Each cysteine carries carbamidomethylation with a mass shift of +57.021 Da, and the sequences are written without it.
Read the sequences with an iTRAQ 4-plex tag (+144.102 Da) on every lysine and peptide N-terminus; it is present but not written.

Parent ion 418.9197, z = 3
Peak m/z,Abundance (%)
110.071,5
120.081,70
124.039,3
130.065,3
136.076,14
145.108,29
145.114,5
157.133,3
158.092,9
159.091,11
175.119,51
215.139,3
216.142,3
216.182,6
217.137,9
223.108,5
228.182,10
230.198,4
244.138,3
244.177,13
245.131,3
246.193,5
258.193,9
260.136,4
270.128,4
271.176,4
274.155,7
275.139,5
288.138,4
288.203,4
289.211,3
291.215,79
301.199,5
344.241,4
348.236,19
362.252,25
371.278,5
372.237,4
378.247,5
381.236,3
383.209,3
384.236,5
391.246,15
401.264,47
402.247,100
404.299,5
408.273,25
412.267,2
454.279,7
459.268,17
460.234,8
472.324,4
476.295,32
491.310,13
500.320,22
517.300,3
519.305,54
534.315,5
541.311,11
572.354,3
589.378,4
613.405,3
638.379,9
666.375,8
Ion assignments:
291.215: y1 +K
362.252: y2 +A
476.295: y3 +N
589.378: y4 +L
244.177: b1 +V
391.246: b2 +F
519.305: b3 +Q
666.375: b4 +F
344.241: y2-H2O
459.268: y3-NH3
572.354: y4-NH3
216.182: a1
491.310: a3
638.379: a4
120.081: Imm-F
145.108: tag ion
Call: VFQFLNAK (prob. 99%)
Modified residues: only the fixed ones
Elemental formula: C55[13C]6H95N13[15N]2O13
Monoisotopic mass: 1253.7376 Da
Error: -0.2 ppm
Intensity explained: 44%
Cleavages seen: 7 of 7
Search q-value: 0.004
Protein match: Large ribosomal subunit protein eL24 (Rpl24, Q8BP67)
Taxon: Mus musculus
Precursor neutral mass: 1253.737 Da
Residues the ladder does not order: none

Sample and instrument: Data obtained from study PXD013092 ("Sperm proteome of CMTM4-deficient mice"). organism=Mus musculus. Sample details: material: sperm; itraq mix: Cmtm4 knockout and wild type. For digestion, trypsin was used. The instrument in this experiment was Q Exactive.